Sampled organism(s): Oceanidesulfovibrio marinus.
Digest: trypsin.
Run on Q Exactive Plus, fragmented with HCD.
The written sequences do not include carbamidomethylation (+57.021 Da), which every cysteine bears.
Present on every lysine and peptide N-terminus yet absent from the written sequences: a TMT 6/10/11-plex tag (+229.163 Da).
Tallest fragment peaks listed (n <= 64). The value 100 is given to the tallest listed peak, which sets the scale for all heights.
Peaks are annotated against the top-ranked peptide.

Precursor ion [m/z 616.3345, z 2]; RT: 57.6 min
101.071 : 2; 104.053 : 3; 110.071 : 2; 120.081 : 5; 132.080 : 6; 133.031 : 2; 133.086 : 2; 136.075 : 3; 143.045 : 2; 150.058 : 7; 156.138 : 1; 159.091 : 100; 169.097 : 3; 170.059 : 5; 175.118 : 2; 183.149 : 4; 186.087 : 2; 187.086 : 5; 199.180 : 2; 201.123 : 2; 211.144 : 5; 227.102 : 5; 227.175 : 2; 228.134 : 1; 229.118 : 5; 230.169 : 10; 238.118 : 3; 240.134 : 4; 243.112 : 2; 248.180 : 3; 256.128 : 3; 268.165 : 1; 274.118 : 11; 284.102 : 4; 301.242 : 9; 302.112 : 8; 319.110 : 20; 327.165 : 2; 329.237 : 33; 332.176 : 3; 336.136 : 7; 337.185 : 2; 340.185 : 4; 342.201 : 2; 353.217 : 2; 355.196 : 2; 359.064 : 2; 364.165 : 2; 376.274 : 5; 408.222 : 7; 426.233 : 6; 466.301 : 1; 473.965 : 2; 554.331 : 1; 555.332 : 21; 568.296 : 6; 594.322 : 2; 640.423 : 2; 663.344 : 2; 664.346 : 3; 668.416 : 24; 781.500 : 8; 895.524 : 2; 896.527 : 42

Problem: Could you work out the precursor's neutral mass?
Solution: From (m/z − 1.00728) × 2 we get 1230.654 Da.

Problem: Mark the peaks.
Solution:
m/z 104.053: immonium M
m/z 150.058: y1
m/z 159.091: immonium W
m/z 199.180: int. IL-CO
m/z 201.123: int. LD-CO
m/z 227.102: int. PE
m/z 227.175: int. IL
m/z 229.118: int. LD
m/z 230.169: tag ion
m/z 274.118: int. DW-CO
m/z 301.242: a1
m/z 302.112: int. DW
m/z 329.237: b1
m/z 336.136: y2
m/z 340.185: int. PEI
m/z 342.201: int. ILD
m/z 555.332: b3
m/z 568.296: int. PEILD
m/z 640.423: a4
m/z 668.416: b4
m/z 781.500: b5
m/z 896.527: b6

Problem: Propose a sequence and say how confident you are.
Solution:
  VPEILDWM [very high]